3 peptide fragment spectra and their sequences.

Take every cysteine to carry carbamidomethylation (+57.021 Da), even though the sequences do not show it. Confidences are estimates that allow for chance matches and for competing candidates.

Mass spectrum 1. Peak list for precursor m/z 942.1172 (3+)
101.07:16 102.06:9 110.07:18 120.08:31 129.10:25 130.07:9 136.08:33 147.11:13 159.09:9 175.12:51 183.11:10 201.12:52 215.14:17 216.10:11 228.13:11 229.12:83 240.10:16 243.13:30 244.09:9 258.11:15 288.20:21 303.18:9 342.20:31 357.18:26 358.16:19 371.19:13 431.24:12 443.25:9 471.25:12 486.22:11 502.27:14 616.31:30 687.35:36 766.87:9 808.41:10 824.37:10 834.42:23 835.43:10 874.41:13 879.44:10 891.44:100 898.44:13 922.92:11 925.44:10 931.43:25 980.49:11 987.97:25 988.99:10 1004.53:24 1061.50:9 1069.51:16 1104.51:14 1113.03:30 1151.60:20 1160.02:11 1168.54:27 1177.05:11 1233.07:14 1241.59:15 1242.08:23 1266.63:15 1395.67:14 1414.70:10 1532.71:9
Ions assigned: 175.12 (y1 +R); 303.18 (y2 +Q); 431.24 (y3 +Q); 502.27 (y4 +A); 616.31 (y5 +N); 687.35 (y6 +A); 834.42 (y7 +F); 891.44 (y8 +G); 1004.53 (y9 +I); 1151.60 (y10 +F); 1266.63 (y11 +D); 1395.67 (y12 +E); 1532.71 (y13 +H); 766.87 (y13++); 874.41 (y15++ +TN); 931.43 (y16++ +N); 987.97 (y17++ +I); 1069.51 (y18++ +Y); 1113.03 (y19++ +S); 1177.05 (y20++ +Q); 229.12 (b2 +ID); 342.20 (b3 +I); 471.25 (b4 +E); 1104.51 (b19++); 922.92 (y16-NH3++); 1168.54 (y20-NH3++); 1233.07 (y21-NH3++); 201.12 (a2); 443.25 (a4); 215.14 (internal-IE-CO); 216.10 (internal-QS); 228.13 (internal-IN); 240.10 (internal-EQ-H2O); 243.13 (internal-IE); 258.11 (internal-EQ); 358.16 (internal-DIE); 371.19 (internal-IEQ); 486.22 (internal-DIEQ); 101.07 (imm. Q); 102.06 (imm. E); 110.07 (imm. H); 120.08 (imm. F); 136.08 (imm. Y)
Top candidate: IDIEQSYINTNHEDFIGFANAQQR via the M+1 peak
Match confidence: 0.90
Order taken from the database: I1-D2, T10-N11

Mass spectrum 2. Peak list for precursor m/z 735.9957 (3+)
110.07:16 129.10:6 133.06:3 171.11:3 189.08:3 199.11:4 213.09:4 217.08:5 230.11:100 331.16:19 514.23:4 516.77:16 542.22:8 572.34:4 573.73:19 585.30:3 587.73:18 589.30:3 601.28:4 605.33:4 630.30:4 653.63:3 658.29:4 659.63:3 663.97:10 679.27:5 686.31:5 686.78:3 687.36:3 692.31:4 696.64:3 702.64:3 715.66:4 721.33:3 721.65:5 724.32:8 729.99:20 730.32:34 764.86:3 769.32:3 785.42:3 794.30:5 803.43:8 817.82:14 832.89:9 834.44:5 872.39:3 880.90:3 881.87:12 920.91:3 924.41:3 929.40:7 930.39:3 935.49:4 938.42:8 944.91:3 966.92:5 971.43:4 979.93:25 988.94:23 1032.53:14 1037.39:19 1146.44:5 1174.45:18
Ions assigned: 133.06 (y1 +N); 230.11 (y2 +P); 331.16 (y3 +T); 572.34 (y5 +KI); 687.36 (y6 +N[+0.9840]); 834.44 (y7 +F); 935.49 (y8 +T); 1032.53 (y9 +P); 516.77 (y9++); 585.30 (y10++ +H); 832.89 (y14++); 663.97 (y17+++ +TSH); 217.08 (b2 +TD); 542.22 (b5 +TSH); 679.27 (b6 +H); 794.30 (b7 +D); 1037.39 (b9 +QD); 1174.45 (b10 +H); 587.73 (b10++); 686.78 (b12++ +PT); 817.82 (b14++ +FN[+0.9840]); 881.87 (b15++ +K); 938.42 (b16++ +I); 988.94 (b17++ +T); 213.09 (y2-NH3); 929.40 (b16-H2O++); 979.93 (b17-H2O++); 189.08 (a2); 514.23 (a5); 729.99 (parent-H2O+++); 730.32 (parent-NH3+++); 171.11 (internal-PT-CO); 199.11 (internal-PT); 589.30 (internal-PTFN[+0.9840]K); 110.07 (imm. H)
Top candidate: TDTSHHDQDHPTFN[+0.9840]KITPN
Match confidence: 0.99
Order taken from the database: T1-D2, T3-H5, Q8-D9

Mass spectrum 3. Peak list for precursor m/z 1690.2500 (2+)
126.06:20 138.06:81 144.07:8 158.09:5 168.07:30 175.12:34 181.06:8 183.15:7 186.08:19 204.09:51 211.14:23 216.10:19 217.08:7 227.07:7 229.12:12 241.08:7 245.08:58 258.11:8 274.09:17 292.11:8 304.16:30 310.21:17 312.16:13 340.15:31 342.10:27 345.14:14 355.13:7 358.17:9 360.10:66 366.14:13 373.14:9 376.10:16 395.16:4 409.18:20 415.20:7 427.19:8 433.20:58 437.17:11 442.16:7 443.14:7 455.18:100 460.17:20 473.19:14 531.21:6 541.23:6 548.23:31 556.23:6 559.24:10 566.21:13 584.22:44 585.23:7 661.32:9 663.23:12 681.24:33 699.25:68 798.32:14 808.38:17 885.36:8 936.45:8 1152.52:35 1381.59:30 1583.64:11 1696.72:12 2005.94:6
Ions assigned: 175.12 (y1 +R); 304.16 (y2 +E); 433.20 (y3 +E); 548.23 (y4 +D); 661.32 (y5 +I); 808.38 (y6 +F); 936.45 (y7 +Q); 1152.52 (y9 +SE); 1381.59 (y12 +GGD); 1583.64 (y14 +SD); 1696.72 (y15 +I); 2005.94 (y18 +PLV); 245.08 (b2 +Q[+0.9840]D); 358.17 (b3 +L); 473.19 (b4 +D); 158.09 (y1-NH3); 415.20 (y3-H2O); 531.21 (y4-NH3); 227.07 (b2-H2O); 340.15 (b3-H2O); 455.18 (b4-H2O); 584.22 (b5-H2O); 699.25 (b6-H2O); 798.32 (b7-H2O); 885.36 (b8-H2O); 217.08 (a2); 183.15 (internal-PL-CO); 211.14 (internal-PL); 216.10 (internal-SQ); 229.12 (internal-DL); 258.11 (internal-QE); 310.21 (internal-VPL); 312.16 (internal-DVP); 345.14 (internal-SQE); 355.13 (internal-QED-H2O); 360.10 (internal-DED); 373.14 (internal-QED); 460.17 (internal-SQED)
Top candidate: Q[+0.9840]DLDEDVSQEDVPLVISDGGDSEQFIDEER
Match confidence: 0.99
Order taken from the database: Q1-D2, E5-V12, P13-V15, S17-D18, G19-D21, S22-E23

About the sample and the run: Organism(s): Homo sapiens. The spectra were recorded with HCD fragmentation.